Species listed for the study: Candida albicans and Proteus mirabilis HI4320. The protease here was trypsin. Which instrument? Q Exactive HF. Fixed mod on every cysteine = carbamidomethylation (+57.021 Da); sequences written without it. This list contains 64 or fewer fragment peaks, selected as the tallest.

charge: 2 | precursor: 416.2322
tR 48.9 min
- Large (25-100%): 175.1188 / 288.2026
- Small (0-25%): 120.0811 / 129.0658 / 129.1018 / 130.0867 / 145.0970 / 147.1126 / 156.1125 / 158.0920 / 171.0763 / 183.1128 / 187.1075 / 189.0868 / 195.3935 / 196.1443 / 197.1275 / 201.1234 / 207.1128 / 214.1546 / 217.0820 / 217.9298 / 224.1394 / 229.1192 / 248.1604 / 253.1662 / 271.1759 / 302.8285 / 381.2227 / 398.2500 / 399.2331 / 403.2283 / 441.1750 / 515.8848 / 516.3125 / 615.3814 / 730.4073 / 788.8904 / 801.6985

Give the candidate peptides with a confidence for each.
TDVLDLR [99%]

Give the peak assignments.
288.2026  y2
175.1188  y1
217.0820  b2
158.0920  y1-NH3
615.3814  y5
189.0868  a2
516.3125  y4
403.2283  y3
271.1759  y2-NH3
201.1234  internal LD-CO
730.4073  y6
229.1192  internal LD

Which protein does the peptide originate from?
Membrane protein insertase YidC (yidC, P22833, Proteus mirabilis), residues 67 to 73; the same sequence is also encoded elsewhere (other genes: 2).